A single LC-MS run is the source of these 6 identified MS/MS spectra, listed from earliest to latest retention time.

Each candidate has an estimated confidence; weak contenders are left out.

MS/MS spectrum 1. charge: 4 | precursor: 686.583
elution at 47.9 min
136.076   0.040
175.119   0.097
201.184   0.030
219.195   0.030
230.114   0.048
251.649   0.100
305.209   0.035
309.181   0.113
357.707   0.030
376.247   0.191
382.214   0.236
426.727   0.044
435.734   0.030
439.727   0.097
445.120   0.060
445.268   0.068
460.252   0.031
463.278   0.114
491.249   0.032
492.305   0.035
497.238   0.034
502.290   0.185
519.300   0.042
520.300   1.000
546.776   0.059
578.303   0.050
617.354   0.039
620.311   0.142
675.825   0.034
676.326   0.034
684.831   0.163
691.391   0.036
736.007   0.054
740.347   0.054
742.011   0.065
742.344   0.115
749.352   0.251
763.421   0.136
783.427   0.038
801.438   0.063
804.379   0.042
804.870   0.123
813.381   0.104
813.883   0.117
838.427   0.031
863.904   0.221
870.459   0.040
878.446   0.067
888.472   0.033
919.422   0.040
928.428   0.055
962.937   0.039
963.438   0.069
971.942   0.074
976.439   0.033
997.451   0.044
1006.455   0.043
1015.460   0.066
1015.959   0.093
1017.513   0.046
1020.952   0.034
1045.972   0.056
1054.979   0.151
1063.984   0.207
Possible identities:
1. (itraq8)-ASGPPSSETQEEFVDDFRVGER [secure, 99%]
Elemental formula: C110[13C]7H179N32[15N]O43
Calculated mass: 2742.3040 Da
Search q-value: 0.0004
Residues whose order the peaks leave open: F17-R18, V19-E21
Interpreted peaks:
136.076   0.040 (?)
175.119   0.097 (y1)
201.184   0.030 (?)
219.195   0.030 (?)
230.114   0.048 (int. TQ)
251.649   0.100 (?)
305.209   0.035 (intact tag)
309.181   0.113 (?)
357.707   0.030 (?)
376.247   0.191 (b1)
382.214   0.236 (y6^2+)
426.727   0.044 (?)
435.734   0.030 (?)
439.727   0.097 (y7^2+)
445.120   0.060 (?)
445.268   0.068 (b2-H2O)
460.252   0.031 (y4)
463.278   0.114 (b2)
491.249   0.032 (?)
492.305   0.035 (a3)
497.238   0.034 (y8^2+)
502.290   0.185 (b3-H2O)
519.300   0.042 (?)
520.300   1.000 (b3)
546.776   0.059 (y9^2+)
578.303   0.050 (?)
617.354   0.039 (b4)
620.311   0.142 (y10^2+)
675.825   0.034 (y11-H2O^2+)
676.326   0.034 (y11-H2O^2+ iso1)
684.831   0.163 (y11^2+)
691.391   0.036 (?)
736.007   0.054 (?)
740.347   0.054 (y12-H2O^2+)
742.011   0.065 (y19^3+)
742.344   0.115 (y19^3+ iso1)
749.352   0.251 (y12^2+)
763.421   0.136 (y6)
783.427   0.038 (b6-H2O)
801.438   0.063 (b6)
804.379   0.042 (y13-H2O^2+)
804.870   0.123 (y13-NH3^2+)
813.381   0.104 (y13^2+)
813.883   0.117 (y13^2+ iso1)
838.427   0.031 (?)
863.904   0.221 (y14^2+)
870.459   0.040 (b7-H2O)
878.446   0.067 (y7)
888.472   0.033 (b7)
919.422   0.040 (y15-H2O^2+)
928.428   0.055 (y15^2+)
962.937   0.039 (y16-H2O^2+)
963.438   0.069 (y16-NH3^2+)
971.942   0.074 (y16^2+)
976.439   0.033 (y8-NH3)
997.451   0.044 (?)
1006.455   0.043 (y17-H2O^2+)
1015.460   0.066 (y17^2+)
1015.959   0.093 (y17^2+ iso1)
1017.513   0.046 (b8)
1020.952   0.034 (?)
1045.972   0.056 (?)
1054.979   0.151 (y18-H2O^2+)
1063.984   0.207 (y18^2+)

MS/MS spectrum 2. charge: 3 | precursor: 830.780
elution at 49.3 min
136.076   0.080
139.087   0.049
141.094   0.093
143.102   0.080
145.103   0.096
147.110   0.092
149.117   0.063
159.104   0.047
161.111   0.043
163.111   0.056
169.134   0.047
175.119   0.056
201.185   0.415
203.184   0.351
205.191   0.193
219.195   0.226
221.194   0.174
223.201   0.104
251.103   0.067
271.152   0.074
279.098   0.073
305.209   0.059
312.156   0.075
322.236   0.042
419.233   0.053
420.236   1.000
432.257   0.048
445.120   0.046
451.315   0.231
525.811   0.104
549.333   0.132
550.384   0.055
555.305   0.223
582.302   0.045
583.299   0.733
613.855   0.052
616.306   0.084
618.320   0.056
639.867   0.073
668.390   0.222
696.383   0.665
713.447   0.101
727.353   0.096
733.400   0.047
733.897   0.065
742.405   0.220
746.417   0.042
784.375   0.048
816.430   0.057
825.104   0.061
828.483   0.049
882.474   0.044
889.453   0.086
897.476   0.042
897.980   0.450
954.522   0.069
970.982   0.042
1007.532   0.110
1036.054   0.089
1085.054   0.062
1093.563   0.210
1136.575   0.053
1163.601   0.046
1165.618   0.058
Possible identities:
1. (itraq8)-DYIPVDQEELRDYVK(itraq8) [secure, 99%]
Elemental formula: C98[13C]14H176N26[15N]2O35
Calculated mass: 2489.3263 Da
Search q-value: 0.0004
Residues whose order the peaks leave open: P4-D6, Q7-E8, L10-R11
Interpreted peaks:
136.076   0.080 (immonium Y)
139.087   0.049 (?)
141.094   0.093 (?)
143.102   0.080 (?)
145.103   0.096 (?)
147.110   0.092 (?)
149.117   0.063 (?)
159.104   0.047 (?)
161.111   0.043 (?)
163.111   0.056 (?)
169.134   0.047 (?)
175.119   0.056 (?)
201.185   0.415 (?)
203.184   0.351 (?)
205.191   0.193 (?)
219.195   0.226 (?)
221.194   0.174 (?)
223.201   0.104 (?)
251.103   0.067 (int. DY-CO)
271.152   0.074 (?)
279.098   0.073 (int. DY)
305.209   0.059 (intact tag)
312.156   0.075 (int. PVD)
322.236   0.042 (?)
419.233   0.053 (?)
420.236   1.000 (b1)
432.257   0.048 (?)
445.120   0.046 (?)
451.315   0.231 (y1)
525.811   0.104 (?)
549.333   0.132 (y6^2+)
550.384   0.055 (y2)
555.305   0.223 (a2)
582.302   0.045 (?)
583.299   0.733 (b2)
613.855   0.052 (y7^2+)
616.306   0.084 (?)
618.320   0.056 (?)
639.867   0.073 (?)
668.390   0.222 (a3)
696.383   0.665 (b3)
713.447   0.101 (y3)
727.353   0.096 (?)
733.400   0.047 (y9-H2O^2+)
733.897   0.065 (y9-NH3^2+)
742.405   0.220 (y9^2+)
746.417   0.042 (?)
784.375   0.048 (?)
816.430   0.057 (?)
825.104   0.061 (precursor-NH3^3+)
828.483   0.049 (y4)
882.474   0.044 (?)
889.453   0.086 (b12^2+)
897.476   0.042 (?)
897.980   0.450 (y12^2+)
954.522   0.069 (y13^2+)
970.982   0.042 (b13^2+)
1007.532   0.110 (b6)
1036.054   0.089 (y14^2+)
1085.054   0.062 (?)
1093.563   0.210 (?)
1136.575   0.053 (?)
1163.601   0.046 (?)
1165.618   0.058 (?)

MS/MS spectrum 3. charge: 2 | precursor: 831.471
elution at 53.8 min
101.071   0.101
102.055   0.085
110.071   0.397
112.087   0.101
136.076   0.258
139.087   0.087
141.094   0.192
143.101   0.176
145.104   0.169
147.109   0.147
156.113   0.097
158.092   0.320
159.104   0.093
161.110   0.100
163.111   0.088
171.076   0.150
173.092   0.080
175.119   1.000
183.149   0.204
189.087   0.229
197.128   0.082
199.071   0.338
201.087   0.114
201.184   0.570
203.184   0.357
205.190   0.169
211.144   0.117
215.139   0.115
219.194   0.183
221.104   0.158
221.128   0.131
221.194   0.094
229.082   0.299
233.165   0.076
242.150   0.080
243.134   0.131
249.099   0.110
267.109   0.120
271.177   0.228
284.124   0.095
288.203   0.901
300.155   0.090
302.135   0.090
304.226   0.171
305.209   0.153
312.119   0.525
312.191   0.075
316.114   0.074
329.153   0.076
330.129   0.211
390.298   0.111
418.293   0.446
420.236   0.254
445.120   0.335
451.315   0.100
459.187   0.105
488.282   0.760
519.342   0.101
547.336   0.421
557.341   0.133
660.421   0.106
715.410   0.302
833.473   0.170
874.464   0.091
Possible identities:
1. (itraq8)-LELQSALDAEIR [secure, 99%]
Elemental formula: C65[13C]7H124N19[15N]O24
Calculated mass: 1660.9303 Da
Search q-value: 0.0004
Residues whose order the peaks leave open: S5-D8, A9-E10
Interpreted peaks:
101.071   0.101 (immonium Q)
102.055   0.085 (immonium E)
110.071   0.397 (?)
112.087   0.101 (immonium R-NH3)
136.076   0.258 (?)
139.087   0.087 (?)
141.094   0.192 (?)
143.101   0.176 (?)
145.104   0.169 (?)
147.109   0.147 (?)
156.113   0.097 (?)
158.092   0.320 (y1-NH3)
159.104   0.093 (?)
161.110   0.100 (?)
163.111   0.088 (?)
171.076   0.150 (?)
173.092   0.080 (?)
175.119   1.000 (y1)
183.149   0.204 (?)
189.087   0.229 (?)
197.128   0.082 (?)
199.071   0.338 (?)
201.087   0.114 (?)
201.184   0.570 (?)
203.184   0.357 (?)
205.190   0.169 (?)
211.144   0.117 (?)
215.139   0.115 (?)
219.194   0.183 (?)
221.104   0.158 (?)
221.128   0.131 (?)
221.194   0.094 (?)
229.082   0.299 (?)
233.165   0.076 (?)
242.150   0.080 (?)
243.134   0.131 (?)
249.099   0.110 (?)
267.109   0.120 (?)
271.177   0.228 (y2-NH3)
284.124   0.095 (?)
288.203   0.901 (y2)
300.155   0.090 (int. ALD)
302.135   0.090 (?)
304.226   0.171 (?)
305.209   0.153 (intact tag)
312.119   0.525 (?)
312.191   0.075 (?)
316.114   0.074 (int. DAE)
329.153   0.076 (?)
330.129   0.211 (?)
390.298   0.111 (a1)
418.293   0.446 (b1)
420.236   0.254 (?)
445.120   0.335 (?)
451.315   0.100 (?)
459.187   0.105 (?)
488.282   0.760 (y4)
519.342   0.101 (a2)
547.336   0.421 (b2)
557.341   0.133 (?)
660.421   0.106 (b3)
715.410   0.302 (?)
833.473   0.170 (?)
874.464   0.091 (y8)

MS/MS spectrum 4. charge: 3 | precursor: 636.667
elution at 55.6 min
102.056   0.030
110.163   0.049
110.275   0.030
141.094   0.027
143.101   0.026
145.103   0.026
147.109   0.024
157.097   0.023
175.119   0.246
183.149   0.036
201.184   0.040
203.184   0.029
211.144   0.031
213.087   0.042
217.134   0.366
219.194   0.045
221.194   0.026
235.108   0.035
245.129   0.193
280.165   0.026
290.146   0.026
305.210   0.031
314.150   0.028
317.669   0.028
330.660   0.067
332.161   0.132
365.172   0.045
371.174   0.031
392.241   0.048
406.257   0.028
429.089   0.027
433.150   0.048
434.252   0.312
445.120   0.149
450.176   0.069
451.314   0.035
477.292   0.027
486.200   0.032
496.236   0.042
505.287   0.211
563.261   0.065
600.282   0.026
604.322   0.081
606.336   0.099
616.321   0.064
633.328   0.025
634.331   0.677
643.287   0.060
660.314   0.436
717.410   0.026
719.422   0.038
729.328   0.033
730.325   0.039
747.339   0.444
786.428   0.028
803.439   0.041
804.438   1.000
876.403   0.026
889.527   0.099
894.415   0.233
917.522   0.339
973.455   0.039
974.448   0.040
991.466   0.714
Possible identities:
1. (itraq8)-EAELGLPFSPLC(cam)DR [secure, 99%]
Elemental formula: C77[13C]7H134N21[15N]O26S
Calculated mass: 1906.9766 Da
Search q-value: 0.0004
Residues whose order the peaks leave open: L4-G5
Interpreted peaks:
102.056   0.030 (immonium E)
110.163   0.049 (?)
110.275   0.030 (?)
141.094   0.027 (?)
143.101   0.026 (?)
145.103   0.026 (?)
147.109   0.024 (?)
157.097   0.023 (?)
175.119   0.246 (y1)
183.149   0.036 (int. LP-CO)
201.184   0.040 (?)
203.184   0.029 (?)
211.144   0.031 (int. LP)
213.087   0.042 (?)
217.134   0.366 (int. PF-CO)
219.194   0.045 (?)
221.194   0.026 (?)
235.108   0.035 (int. FS)
245.129   0.193 (int. PF)
280.165   0.026 (?)
290.146   0.026 (y2)
305.210   0.031 (intact tag)
314.150   0.028 (int. PFS-H2O)
317.669   0.028 (?)
330.660   0.067 (y5^2+)
332.161   0.132 (int. PFS)
365.172   0.045 (y6-H2O^2+)
371.174   0.031 (int. PLC(cam))
392.241   0.048 (?)
406.257   0.028 (a1)
429.089   0.027 (?)
433.150   0.048 (y3-NH3)
434.252   0.312 (b1)
445.120   0.149 (?)
450.176   0.069 (y3)
451.314   0.035 (?)
477.292   0.027 (a2)
486.200   0.032 (int. PLC(cam)D)
496.236   0.042 (y8^2+)
505.287   0.211 (b2)
563.261   0.065 (y4)
600.282   0.026 (?)
604.322   0.081 (?)
606.336   0.099 (a3)
616.321   0.064 (b3-H2O)
633.328   0.025 (?)
634.331   0.677 (b3)
643.287   0.060 (y5-NH3)
660.314   0.436 (y5)
717.410   0.026 (?)
719.422   0.038 (?)
729.328   0.033 (y6-H2O)
730.325   0.039 (y6-NH3)
747.339   0.444 (y6)
786.428   0.028 (b5-H2O)
803.439   0.041 (?)
804.438   1.000 (b5)
876.403   0.026 (y7-H2O)
889.527   0.099 (a6)
894.415   0.233 (y7)
917.522   0.339 (b6)
973.455   0.039 (y8-H2O)
974.448   0.040 (y8-NH3)
991.466   0.714 (y8)

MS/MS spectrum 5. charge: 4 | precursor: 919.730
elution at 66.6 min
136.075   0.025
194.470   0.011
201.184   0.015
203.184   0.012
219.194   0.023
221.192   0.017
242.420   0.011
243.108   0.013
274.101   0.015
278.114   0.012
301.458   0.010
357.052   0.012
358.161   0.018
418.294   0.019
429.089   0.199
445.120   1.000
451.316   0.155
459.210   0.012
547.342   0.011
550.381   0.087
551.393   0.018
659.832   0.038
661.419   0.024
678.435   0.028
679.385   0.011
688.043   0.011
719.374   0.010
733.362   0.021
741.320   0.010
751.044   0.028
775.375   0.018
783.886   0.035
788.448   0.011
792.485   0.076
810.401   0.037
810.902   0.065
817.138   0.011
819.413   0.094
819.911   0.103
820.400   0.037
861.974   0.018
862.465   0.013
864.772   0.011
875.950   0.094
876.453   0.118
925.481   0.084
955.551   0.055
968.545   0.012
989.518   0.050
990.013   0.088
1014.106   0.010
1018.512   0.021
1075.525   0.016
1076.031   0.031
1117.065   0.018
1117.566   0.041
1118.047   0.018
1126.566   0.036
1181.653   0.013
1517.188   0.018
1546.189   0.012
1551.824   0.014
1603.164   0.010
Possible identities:
1. (itraq8)-LEQEFTEHFTAIVQGDTLEDIYNQVK(itraq8) [secure, 99%]
Elemental formula: C151[13C]14H255N39[15N]2O53
Calculated mass: 3674.8929 Da
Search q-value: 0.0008
Residues whose order the peaks leave open: Q3-H8, G15-D16, T17-I21
Interpreted peaks:
136.075   0.025 (immonium Y)
194.470   0.011 (?)
201.184   0.015 (?)
203.184   0.012 (?)
219.194   0.023 (?)
221.192   0.017 (?)
242.420   0.011 (?)
243.108   0.013 (?)
274.101   0.015 (int. GDT)
278.114   0.012 (?)
301.458   0.010 (?)
357.052   0.012 (?)
358.161   0.018 (int. LED)
418.294   0.019 (b1)
429.089   0.199 (?)
445.120   1.000 (?)
451.316   0.155 (y1)
459.210   0.012 (int. DTLE)
547.342   0.011 (b2)
550.381   0.087 (y2)
551.393   0.018 (y2 iso1)
659.832   0.038 (b8^2+)
661.419   0.024 (y3-NH3)
678.435   0.028 (y3)
679.385   0.011 (?)
688.043   0.011 (?)
719.374   0.010 (?)
733.362   0.021 (b9^2+)
741.320   0.010 (?)
751.044   0.028 (?)
775.375   0.018 (b10-NH3^2+)
783.886   0.035 (b10^2+)
788.448   0.011 (?)
792.485   0.076 (y4)
810.401   0.037 (b11-H2O^2+)
810.902   0.065 (b11-NH3^2+)
817.138   0.011 (?)
819.413   0.094 (b11^2+)
819.911   0.103 (b11^2+ iso1)
820.400   0.037 (b11^2+ iso2)
861.974   0.018 (?)
862.465   0.013 (?)
864.772   0.011 (?)
875.950   0.094 (b12^2+)
876.453   0.118 (b12^2+ iso1)
925.481   0.084 (b13^2+)
955.551   0.055 (y5)
968.545   0.012 (?)
989.518   0.050 (b14^2+)
990.013   0.088 (b14^2+ iso1)
1014.106   0.010 (?)
1018.512   0.021 (?)
1075.525   0.016 (b16^2+)
1076.031   0.031 (b16^2+ iso1)
1117.065   0.018 (b17-H2O^2+)
1117.566   0.041 (b17-NH3^2+)
1118.047   0.018 (?)
1126.566   0.036 (?)
1181.653   0.013 (?)
1517.188   0.018 (?)
1546.189   0.012 (?)
1551.824   0.014 (?)
1603.164   0.010 (?)

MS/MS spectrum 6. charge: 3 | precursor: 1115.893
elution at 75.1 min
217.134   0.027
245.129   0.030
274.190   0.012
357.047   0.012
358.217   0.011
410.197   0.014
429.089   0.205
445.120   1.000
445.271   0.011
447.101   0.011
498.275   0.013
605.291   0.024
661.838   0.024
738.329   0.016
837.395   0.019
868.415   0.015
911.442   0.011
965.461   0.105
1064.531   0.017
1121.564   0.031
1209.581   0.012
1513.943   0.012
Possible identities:
1. (itraq8)-C(cam)GESVQPFLASILEELM(ox)GPVSSGFSEVR [probable, 90%]
Elemental formula: C139[13C]7H233N36[15N]O48S2
Calculated mass: 3344.6575 Da
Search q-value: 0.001
Residues whose order the peaks leave open: C1-S4, P7-F8, L9-M17, P19-V20, S21-E26, V27-R28
Interpreted peaks:
217.134   0.027 (?)
245.129   0.030 (?)
274.190   0.012 (y2)
357.047   0.012 (?)
358.217   0.011 (?)
410.197   0.014 (?)
429.089   0.205 (?)
445.120   1.000 (?)
445.271   0.011 (?)
447.101   0.011 (?)
498.275   0.013 (?)
605.291   0.024 (?)
661.838   0.024 (?)
738.329   0.016 (b4)
837.395   0.019 (b5)
868.415   0.015 (y8)
911.442   0.011 (?)
965.461   0.105 (b6)
1064.531   0.017 (y10)
1121.564   0.031 (y11)
1209.581   0.012 (b8)
1513.943   0.012 (?)

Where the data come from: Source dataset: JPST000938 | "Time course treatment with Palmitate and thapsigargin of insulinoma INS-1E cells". Organism(s): Rattus rattus. The sample: material: INS-1E insulinoma cells; strain: INS-1E. Cleavage enzyme: trypsin. Setup: LTQ Orbitrap Velos, HCD.